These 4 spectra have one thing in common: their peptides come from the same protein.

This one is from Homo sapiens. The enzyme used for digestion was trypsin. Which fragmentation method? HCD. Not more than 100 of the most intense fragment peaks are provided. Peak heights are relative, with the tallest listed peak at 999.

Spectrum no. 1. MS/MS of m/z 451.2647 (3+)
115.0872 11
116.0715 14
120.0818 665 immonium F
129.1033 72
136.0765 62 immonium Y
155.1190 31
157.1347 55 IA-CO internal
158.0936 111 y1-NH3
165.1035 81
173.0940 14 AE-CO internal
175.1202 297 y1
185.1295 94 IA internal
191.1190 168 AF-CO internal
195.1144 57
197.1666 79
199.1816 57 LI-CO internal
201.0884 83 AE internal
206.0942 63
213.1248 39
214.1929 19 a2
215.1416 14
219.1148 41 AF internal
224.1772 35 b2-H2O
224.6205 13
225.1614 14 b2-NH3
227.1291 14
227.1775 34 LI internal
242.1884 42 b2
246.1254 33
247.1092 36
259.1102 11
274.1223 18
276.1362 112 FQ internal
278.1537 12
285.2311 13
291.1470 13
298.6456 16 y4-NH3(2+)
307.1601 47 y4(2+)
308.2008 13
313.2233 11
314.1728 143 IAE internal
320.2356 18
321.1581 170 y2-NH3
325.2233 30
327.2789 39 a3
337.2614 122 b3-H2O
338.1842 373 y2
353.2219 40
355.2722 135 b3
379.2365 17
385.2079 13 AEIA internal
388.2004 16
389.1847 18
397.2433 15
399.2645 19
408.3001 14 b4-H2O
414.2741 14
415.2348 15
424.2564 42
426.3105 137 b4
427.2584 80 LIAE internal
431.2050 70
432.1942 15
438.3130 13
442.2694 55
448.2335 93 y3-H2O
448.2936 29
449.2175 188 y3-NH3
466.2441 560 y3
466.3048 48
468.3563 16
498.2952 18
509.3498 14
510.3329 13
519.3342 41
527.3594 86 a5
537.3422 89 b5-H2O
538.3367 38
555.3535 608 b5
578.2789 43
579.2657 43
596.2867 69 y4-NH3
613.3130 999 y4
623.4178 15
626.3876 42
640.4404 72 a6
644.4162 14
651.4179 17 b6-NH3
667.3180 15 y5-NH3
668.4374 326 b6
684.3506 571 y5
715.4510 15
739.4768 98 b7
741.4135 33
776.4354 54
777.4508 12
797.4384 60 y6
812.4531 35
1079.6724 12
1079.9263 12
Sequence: KLIAEIAFQYR (almost certain, 99%)

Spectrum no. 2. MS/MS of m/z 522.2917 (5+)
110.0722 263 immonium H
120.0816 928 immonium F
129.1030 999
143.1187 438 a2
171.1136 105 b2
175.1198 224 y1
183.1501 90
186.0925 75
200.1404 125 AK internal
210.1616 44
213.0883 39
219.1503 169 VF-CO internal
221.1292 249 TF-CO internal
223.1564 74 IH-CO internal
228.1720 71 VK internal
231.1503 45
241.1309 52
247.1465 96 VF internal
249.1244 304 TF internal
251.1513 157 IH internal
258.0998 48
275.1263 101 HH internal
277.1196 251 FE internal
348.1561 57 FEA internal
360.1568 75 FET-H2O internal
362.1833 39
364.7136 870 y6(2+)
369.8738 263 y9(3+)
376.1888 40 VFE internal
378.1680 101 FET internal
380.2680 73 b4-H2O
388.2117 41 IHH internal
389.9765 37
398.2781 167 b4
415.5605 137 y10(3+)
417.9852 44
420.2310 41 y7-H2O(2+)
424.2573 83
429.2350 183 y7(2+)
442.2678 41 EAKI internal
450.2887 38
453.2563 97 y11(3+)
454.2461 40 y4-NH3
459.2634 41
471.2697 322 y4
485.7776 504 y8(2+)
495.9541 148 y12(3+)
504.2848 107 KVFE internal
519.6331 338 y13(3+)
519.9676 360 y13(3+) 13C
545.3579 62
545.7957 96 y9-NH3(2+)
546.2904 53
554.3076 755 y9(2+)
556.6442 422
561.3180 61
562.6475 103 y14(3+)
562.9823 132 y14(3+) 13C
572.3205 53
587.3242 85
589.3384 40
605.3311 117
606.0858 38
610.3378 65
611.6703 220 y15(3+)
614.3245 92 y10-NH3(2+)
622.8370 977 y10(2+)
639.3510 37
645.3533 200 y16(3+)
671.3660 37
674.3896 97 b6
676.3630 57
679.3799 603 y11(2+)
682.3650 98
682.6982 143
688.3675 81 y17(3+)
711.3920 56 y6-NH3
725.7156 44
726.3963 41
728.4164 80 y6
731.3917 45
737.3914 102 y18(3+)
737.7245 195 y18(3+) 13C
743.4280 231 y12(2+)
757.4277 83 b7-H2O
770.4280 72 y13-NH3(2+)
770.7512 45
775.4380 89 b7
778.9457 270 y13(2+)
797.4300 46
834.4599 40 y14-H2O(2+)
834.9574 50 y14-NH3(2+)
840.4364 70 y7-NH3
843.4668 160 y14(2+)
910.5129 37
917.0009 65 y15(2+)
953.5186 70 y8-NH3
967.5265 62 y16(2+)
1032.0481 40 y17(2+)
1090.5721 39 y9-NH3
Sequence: AVKVFETFEAKIHHLETRPAQR (almost certain, 99%)

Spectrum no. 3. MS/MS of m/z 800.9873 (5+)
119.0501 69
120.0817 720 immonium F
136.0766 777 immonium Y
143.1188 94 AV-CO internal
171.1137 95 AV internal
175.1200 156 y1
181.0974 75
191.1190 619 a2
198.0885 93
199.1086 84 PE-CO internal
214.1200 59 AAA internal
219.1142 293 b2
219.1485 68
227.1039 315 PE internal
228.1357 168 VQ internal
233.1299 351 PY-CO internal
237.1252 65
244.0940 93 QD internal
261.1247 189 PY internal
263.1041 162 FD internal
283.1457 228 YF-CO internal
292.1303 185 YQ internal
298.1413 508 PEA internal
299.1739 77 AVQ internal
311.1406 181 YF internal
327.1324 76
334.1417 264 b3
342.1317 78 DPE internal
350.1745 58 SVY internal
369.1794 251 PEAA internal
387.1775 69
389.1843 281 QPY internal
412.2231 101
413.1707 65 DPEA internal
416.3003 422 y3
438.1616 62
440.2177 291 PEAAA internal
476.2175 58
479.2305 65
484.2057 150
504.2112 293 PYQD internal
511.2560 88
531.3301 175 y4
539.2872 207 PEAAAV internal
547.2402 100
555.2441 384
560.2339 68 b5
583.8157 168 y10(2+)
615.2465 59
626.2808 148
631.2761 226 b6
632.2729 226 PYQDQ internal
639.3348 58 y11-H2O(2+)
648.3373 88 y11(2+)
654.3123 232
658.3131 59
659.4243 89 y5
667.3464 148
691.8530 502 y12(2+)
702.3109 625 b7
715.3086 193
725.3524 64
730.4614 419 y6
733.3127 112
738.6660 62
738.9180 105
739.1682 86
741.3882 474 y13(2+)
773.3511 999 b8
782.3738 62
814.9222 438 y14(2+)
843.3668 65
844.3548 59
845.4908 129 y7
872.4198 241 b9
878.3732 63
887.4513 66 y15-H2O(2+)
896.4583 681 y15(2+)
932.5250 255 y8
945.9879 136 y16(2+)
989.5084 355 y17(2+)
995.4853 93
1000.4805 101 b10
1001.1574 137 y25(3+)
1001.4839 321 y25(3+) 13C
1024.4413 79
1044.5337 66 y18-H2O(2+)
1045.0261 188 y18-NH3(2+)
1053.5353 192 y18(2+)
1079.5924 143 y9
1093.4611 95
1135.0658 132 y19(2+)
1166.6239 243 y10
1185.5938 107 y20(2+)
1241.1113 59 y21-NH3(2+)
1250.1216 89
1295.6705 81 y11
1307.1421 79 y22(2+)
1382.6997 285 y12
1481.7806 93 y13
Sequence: AFDPEAAAVQPYQDQTYQSVYFVSESFSDAKDKLR (almost certain, 99%)

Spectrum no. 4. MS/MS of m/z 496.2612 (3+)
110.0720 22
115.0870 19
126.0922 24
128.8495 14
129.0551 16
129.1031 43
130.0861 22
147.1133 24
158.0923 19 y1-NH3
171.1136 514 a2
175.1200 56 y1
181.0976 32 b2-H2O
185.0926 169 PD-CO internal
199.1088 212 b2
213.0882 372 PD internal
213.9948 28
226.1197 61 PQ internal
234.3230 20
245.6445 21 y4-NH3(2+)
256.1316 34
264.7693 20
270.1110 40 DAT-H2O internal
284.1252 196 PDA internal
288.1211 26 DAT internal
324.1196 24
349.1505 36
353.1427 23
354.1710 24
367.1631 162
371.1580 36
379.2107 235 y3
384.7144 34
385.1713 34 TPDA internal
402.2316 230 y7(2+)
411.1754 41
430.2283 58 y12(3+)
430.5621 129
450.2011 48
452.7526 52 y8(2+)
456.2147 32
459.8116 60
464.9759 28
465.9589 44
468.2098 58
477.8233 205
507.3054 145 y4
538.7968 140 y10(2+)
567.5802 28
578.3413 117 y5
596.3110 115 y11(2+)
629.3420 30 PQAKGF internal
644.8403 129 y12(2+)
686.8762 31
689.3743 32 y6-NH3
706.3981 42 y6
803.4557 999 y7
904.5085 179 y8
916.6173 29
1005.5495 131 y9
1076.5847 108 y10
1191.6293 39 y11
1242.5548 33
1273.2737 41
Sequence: PTPDATTPQAKGFR (almost certain, 99%)

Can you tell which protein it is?
Tyrosine 3-monooxygenase (TH, P07101).

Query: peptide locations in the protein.
PTPDATTPQAKGFR (2-15), AVKVFETFEAKIHHLETRPAQR (130-151), KLIAEIAFQYR (235-245), AFDPEAAAVQPYQDQTYQSVYFVSESFSDAKDKLR (442-476).

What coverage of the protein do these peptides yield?
Covered: 82 of 528 residues = 16%.